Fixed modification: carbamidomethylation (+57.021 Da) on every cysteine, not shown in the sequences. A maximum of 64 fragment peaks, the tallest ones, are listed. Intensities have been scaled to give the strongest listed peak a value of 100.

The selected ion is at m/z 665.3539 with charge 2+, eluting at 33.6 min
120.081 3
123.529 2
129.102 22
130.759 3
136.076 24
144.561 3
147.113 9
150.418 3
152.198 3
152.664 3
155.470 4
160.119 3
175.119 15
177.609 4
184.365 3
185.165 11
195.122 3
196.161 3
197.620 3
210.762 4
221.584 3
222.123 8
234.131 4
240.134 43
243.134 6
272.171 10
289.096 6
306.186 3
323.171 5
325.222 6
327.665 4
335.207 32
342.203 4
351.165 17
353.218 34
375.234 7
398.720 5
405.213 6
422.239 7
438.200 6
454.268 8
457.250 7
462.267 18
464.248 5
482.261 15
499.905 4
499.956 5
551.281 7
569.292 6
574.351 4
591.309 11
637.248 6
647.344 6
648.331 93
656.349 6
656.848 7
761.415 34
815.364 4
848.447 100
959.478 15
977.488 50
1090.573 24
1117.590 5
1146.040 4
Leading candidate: (-17.03)-QKLESLGESSLR, probability 99%
Mods: cyclisation to pyroglutamate on the N-terminus | Chemical formula: C56H96N16O21 | Bond coverage: 9 of 11
Assignments:
y8: 848.447
y6: 648.331
y9: 977.488
b2: 240.134
b3: 353.218
y7: 761.415
b3-H2O: 335.207
y10: 1090.573
y4: 462.267
y1: 175.119
y9-H2O: 959.478
b4: 482.261
y5: 591.309
a4: 454.268
b2-H2O: 222.123
parent-H2O²⁺+i: 656.848
b5-H2O: 551.281
y3: 375.234
a3: 325.222
parent-H2O²⁺: 656.349
b5: 569.292
LE internal: 243.134
b4-H2O: 464.248

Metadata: The peptides result from digestion with trypsin. The mass spectrometer used for acquisition was Orbitrap Fusion.